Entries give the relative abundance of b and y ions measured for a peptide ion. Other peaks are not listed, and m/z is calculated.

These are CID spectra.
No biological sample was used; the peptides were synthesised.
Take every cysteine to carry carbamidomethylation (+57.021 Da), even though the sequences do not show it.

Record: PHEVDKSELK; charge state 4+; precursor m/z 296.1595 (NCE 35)
118.06 7 b2++
130.60 11 y2++
147.11 11 y1
182.58 3 b3++
232.12 4 b4++
235.12 65 b2
236.12 14 b6+++
238.64 11 y4++
260.20 34 y2
265.13 6 b7+++
273.49 4 y7+++
289.63 7 b5++
302.69 15 y5++
308.15 3 b8+++
345.84 31 b9+++
353.68 6 b6++
360.20 100 y6++
362.19 17 y9+++
364.16 17 b3
389.24 6 y3
397.20 1 b7++
409.73 10 y7++
461.72 18 b8++
463.23 6 b4
474.26 4 y8++
476.27 15 y4
578.26 3 b5

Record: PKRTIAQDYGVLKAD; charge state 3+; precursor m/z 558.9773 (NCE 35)
205.08 6 y2
226.15 4 b2
242.16 8 b4++
298.70 4 b5++
333.18 11 y3
334.22 5 b6++
382.26 1 b3
383.21 3 y7++
398.25 29 b7++
440.72 3 y8++
446.26 22 y4
455.76 68 b8++
483.30 11 b4
537.29 100 b9++
540.27 18 y10++
545.33 28 y5
565.80 6 b10++
596.39 7 b5
602.35 57 y6
615.34 40 b11++
647.34 9 y12++
667.42 25 b6
671.88 57 b12++
725.39 10 y13++
735.92 40 b13++
765.41 32 y7
771.44 20 b14++
789.44 14 y14++
795.48 9 b7
880.44 16 y8
910.51 8 b8
1079.54 2 y10
1229.66 2 b11

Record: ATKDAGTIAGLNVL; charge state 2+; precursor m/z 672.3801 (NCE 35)
231.17 3 y2
301.19 2 b3
345.21 9 y3
415.22 3 b9++
416.21 5 b4
458.30 4 y4
487.25 11 b5
500.28 5 b11++
515.32 14 y5
544.27 7 b6
557.30 20 b12++
586.36 47 y6
606.83 100 b13++
636.86 11 y13++
645.32 26 b7
699.44 20 y7
758.40 45 b8
800.49 9 y8
829.44 49 b9
857.51 13 y9
886.46 13 b10
928.55 6 y10
999.55 45 b11
1043.57 4 y11
1113.59 13 b12
1171.67 2 y12
1212.66 1 b13

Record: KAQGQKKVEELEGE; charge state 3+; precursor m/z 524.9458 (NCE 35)
205.08 16 y2
334.12 2 y3
385.22 2 b4
434.77 4 b8++
447.21 4 y4
466.73 2 y8++
499.29 7 b9++
513.28 49 b5
563.81 6 b10++
576.25 2 y5
620.36 24 b11++
623.32 1 y11++
641.37 2 b6
684.88 100 b12++
687.35 4 y12++
705.29 7 y6
713.39 72 b13++
722.87 12 y13++

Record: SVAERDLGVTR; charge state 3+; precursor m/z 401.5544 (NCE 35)
187.11 10 b2
386.20 3 b7++
432.26 4 y4
473.26 2 y8++
508.78 100 y9++